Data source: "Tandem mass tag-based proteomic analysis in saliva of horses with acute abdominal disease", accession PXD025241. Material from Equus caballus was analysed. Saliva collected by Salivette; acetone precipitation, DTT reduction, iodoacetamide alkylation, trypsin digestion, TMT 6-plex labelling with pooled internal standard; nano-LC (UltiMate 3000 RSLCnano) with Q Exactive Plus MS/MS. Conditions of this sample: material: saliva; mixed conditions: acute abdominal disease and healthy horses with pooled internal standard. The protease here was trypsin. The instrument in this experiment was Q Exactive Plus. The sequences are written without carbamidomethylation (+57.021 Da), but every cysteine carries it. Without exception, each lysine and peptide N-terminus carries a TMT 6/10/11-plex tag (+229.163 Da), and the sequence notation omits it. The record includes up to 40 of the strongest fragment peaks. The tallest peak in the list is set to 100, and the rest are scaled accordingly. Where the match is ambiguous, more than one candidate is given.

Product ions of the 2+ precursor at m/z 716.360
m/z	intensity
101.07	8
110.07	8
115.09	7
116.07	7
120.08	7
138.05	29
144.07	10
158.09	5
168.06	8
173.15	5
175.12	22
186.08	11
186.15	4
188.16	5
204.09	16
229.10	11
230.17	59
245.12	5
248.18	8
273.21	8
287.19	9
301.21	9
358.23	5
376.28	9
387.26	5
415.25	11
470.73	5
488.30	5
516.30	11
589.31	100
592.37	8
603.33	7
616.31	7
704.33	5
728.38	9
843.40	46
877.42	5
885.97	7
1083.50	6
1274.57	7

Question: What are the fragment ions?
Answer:
175.12 y_1
589.31 y_5
704.33 y_6
287.19 b_1
415.25 b_2
516.30 b_3
728.38 b_5
843.40 b_6
158.09 y_1-NH3
245.12 y_2-NH3
387.26 a_2
488.30 a_3
229.10 int PM
101.07 immonium Q
230.17 intact tag

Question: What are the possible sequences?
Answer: GQTPDDPMVSR (99%)

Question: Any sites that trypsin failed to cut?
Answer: There are none.

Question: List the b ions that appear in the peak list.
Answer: b1, b2, b3, b5 and b6.

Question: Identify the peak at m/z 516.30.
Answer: m/z 516.30: b_3, the first 3 residues (GQT), charge 1+.